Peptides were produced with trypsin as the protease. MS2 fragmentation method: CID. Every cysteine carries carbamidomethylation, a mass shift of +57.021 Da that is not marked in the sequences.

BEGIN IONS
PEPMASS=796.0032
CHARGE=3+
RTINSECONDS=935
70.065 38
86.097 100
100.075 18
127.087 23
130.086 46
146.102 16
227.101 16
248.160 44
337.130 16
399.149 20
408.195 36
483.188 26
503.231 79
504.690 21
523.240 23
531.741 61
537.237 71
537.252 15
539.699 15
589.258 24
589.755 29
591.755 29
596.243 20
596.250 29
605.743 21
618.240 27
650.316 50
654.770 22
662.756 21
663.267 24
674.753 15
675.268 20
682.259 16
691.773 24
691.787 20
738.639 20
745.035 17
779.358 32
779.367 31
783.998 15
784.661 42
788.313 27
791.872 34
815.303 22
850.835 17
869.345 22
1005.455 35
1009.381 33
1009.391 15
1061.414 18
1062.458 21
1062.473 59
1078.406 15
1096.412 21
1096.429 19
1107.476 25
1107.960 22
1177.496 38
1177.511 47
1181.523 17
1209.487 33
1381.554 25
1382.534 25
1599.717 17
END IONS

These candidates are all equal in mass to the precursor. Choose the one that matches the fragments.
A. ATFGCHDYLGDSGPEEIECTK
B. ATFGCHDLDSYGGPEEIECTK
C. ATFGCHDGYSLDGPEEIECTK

The answer is ATFGCHDGYSLDGPEEIECTK, option C.

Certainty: firm, 99%
Peak identities:
mz,ion
248.160,y_2
408.195,y_3
537.237,y_4
650.316,y_5
779.358,y_6
1005.455,y_8
503.231,y_8^2+
1062.473,y_9
531.741,y_9^2+
1177.511,y_10
589.258,y_10^2+
738.639,y_19^3+
1009.381,b_9
1096.412,b_10
1209.487,b_11
1381.554,b_13
130.086,y_1-NH3
1078.406,b_10-H2O
539.699,b_10-H2O^2+
596.250,b_11-H2O^2+
227.101,internal PE
399.149,internal DGPE
70.065,immonium P
86.097,immonium L/I
589.755,y_10^2+ isotope